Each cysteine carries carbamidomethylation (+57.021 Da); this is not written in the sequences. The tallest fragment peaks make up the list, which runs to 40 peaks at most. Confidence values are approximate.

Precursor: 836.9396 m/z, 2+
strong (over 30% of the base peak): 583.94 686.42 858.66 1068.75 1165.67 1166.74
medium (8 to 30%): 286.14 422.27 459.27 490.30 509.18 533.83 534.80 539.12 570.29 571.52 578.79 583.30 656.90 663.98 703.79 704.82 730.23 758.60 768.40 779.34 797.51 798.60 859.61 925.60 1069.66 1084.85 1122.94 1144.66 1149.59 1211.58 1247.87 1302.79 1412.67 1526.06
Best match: FLSCPPITADSLRPV (very strong, 99%)
Modifications: only the fixed ones; Formula: C75H121N19O22S; Mass error: -0.5 ppm; Explained intensity: 58%; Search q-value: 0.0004; Measured neutral mass: 1671.865 Da
Assignments: 490.30 [b4-H2O]; 534.80 [y10++]; 571.52 [y5]; 583.30 [y11++]; 686.42 [y6]; 730.23 [b13++]; 797.51 [b7-H2O]; 798.60 [b7-H2O M+1]; 858.66 [y8]; 859.61 [y8 M+1]; 1068.75 [y10]; 1069.66 [y10 M+1]; 1165.67 [y11]; 1166.74 [y11 M+1]; 1302.79 [b12]; 1412.67 [y13]; 1526.06 [y14]

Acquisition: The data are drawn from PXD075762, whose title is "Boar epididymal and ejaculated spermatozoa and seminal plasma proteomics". Taxonomy: Sus scrofa domesticus. Sample details: strain: Pietrain; material: epididymal spermatozoa; health: mature fertile; fraction: gel band 19; extract: SDS extraction, SDS-PAGE in-gel tryptic digest. Digest: trypsin. Mass spectrometer: LTQ Orbitrap Velos. Fragmentation method: CID. Low-resolution MS/MS; allow 0.5 m/z on fragment masses.